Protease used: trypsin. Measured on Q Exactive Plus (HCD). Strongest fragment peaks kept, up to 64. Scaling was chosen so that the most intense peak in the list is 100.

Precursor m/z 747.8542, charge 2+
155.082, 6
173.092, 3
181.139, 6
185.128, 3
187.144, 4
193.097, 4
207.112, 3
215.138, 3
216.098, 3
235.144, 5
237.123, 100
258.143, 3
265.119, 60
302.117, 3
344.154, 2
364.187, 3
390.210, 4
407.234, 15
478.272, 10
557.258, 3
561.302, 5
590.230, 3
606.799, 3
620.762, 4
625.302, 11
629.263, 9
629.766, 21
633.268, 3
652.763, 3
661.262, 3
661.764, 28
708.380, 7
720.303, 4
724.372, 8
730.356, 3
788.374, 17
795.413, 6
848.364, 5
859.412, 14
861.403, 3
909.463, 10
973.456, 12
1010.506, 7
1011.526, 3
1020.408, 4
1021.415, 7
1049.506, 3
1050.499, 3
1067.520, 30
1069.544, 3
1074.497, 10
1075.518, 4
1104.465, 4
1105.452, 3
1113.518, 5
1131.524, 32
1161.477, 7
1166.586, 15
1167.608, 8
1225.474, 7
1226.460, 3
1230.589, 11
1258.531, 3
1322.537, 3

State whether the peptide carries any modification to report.
Yes: oxidation on M9 and a heavy SILAC label on R13.

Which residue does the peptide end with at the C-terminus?
Residue: arginine (R).

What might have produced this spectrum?
#1 TYVGTNAYM[+15.9949]APER[+6.0201] [secure]

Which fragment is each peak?
a2	237.123
b2	265.119
y10	1131.524
y10-CH4SO	1067.520
y6	788.374
y11-CH4SO	1166.586
y3	407.234
y7	859.412
y8	973.456
y11	1230.589
y5	625.302
y4	478.272
y9	1074.497
y6-CH4SO	724.372
y9-CH4SO	1010.506
y7-CH4SO	795.413
y1	181.139
y10-H2O	1113.518
y3-NH3	390.210
b3	364.187
y10-H2O²⁺	557.258
internal TN	216.098
y11-H2O²⁺	606.799
internal VGT	258.143
internal GTNA	344.154

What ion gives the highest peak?
m/z 237.123: a2, the first 2 residues (TY), charge 1+, minus CO.